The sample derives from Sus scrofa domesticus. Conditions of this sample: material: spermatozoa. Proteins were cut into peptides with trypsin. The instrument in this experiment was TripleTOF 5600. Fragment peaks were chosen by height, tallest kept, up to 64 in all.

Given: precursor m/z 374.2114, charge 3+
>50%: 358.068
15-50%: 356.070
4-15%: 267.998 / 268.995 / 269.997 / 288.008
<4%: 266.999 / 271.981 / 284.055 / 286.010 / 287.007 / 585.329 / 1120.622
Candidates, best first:
1. FLKM(ox)PINNK [0.60]
Peak annotations:
y5: 585.33
precursor: 1120.62